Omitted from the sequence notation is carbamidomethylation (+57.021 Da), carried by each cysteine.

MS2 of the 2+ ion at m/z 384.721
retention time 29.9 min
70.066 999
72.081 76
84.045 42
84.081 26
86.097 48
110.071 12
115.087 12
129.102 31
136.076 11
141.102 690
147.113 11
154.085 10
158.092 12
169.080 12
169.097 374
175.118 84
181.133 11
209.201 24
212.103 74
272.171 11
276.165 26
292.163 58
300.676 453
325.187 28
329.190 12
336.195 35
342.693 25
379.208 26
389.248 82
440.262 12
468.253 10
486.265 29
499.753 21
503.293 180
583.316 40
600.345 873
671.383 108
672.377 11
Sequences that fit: {"PAPNLTR": 0.99}
Theoretical neutral mass: 767.4290 Da
Matched intensity: 91%
Bond coverage: 6 of 6
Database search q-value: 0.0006
Protein's organism: Amycolatopsis mediterranei
Neutral mass: 767.427 Da
Residues whose order the peaks leave open: none
Peak identities:
70.07,immonium P
86.10,immonium L/I
141.10,a2
158.09,y1-NH3
169.10,b2
175.12,y1
212.10,internal-PN
276.17,y2
292.16,y5-NH3(2+)
300.68,y5(2+)
325.19,internal-PNL
336.20,y6(2+)
389.25,y3
486.27,y4-NH3
503.29,y4
583.32,y5-NH3
600.35,y5
671.38,y6

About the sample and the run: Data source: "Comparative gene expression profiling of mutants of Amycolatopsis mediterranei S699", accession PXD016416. The sample was sourced from Amycolatopsis mediterranei S699. The sample: material: cells. Proteins were cut into peptides with trypsin. Spectra were acquired on Q Exactive.